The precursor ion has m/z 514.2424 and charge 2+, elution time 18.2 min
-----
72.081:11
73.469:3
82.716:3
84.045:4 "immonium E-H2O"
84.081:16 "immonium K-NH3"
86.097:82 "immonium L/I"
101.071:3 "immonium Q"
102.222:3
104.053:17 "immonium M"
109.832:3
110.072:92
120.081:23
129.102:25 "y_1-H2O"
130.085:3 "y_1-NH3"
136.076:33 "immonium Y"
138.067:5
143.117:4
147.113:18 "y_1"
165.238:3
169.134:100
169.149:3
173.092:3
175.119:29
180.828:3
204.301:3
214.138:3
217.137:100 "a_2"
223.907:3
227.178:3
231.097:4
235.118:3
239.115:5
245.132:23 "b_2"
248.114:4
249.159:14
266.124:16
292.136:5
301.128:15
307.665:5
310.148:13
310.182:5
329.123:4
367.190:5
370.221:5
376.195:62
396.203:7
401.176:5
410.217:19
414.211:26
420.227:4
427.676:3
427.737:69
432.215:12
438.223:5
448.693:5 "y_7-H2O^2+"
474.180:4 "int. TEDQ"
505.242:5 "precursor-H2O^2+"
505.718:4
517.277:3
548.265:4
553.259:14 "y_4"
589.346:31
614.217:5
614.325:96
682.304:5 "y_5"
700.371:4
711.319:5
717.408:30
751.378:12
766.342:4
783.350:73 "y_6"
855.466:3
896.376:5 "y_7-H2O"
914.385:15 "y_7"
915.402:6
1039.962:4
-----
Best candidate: LMTEDQYK
Probability: 99%
Mods: none | Chemical formula: C44H70N10O16S | Precursor error: +1.0 ppm | Share of listed intensity explained: 35% | Organism: Psylliodes chrysocephalus | Observed mass: 1026.470 Da

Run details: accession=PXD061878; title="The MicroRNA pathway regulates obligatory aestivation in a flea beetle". Organism(s): Psylliodes chrysocephalus. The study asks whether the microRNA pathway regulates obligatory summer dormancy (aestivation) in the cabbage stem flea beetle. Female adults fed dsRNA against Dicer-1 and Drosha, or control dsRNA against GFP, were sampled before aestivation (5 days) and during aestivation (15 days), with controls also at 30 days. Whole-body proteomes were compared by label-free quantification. Sample conditions: material: whole body, adult females (pool of 4). Protease for the digest: trypsin. MS instrument: Q Exactive | fragmentation: HCD.